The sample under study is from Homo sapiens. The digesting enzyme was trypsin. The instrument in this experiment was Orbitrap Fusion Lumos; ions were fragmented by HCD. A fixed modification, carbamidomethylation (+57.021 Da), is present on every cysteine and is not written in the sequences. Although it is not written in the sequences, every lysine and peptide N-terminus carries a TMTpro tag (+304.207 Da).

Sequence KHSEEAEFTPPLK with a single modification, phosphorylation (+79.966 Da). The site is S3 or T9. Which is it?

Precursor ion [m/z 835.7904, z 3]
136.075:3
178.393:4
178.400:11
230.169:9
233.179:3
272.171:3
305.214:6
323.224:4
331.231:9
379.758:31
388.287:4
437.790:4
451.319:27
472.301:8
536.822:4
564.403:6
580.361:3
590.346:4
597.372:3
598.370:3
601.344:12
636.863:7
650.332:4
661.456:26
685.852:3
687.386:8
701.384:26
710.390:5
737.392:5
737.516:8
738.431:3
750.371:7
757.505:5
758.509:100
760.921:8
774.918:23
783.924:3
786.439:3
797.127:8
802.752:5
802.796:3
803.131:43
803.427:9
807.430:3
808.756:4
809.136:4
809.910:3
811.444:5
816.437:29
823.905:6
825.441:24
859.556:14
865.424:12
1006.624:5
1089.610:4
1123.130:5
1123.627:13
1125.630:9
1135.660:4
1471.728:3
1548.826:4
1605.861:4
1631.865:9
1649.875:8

The peptide is KHS(ph)EEAEFTPPLK; the site is S3. The ion evidence from b7++ at 750.371, b8++ at 823.905 and y5 at 859.556 matches a modified S3 and not a modification on T9.

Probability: 99%
Annotation:
305.214 → cleaved tag
331.231 → y3++
379.758 → y4++
437.790 → b2++
451.319 → y1
472.301 → b3-H3PO4++
536.822 → b4-H3PO4++
564.403 → y2
601.344 → b5-H3PO4++
636.863 → b6-H3PO4++
650.332 → b5++
661.456 → y3
685.852 → b6++
701.384 → b7-H3PO4++
737.516 → b1
750.371 → b7++
758.509 → y4
774.918 → b8-H3PO4++
803.131 → p-H3PO4+++
823.905 → b8++
825.441 → b9-H3PO4++
859.556 → y5
865.424 → b9-H2O++
1006.624 → y6
1135.660 → y7
1548.826 → b8-H3PO4
1649.875 → b9-H3PO4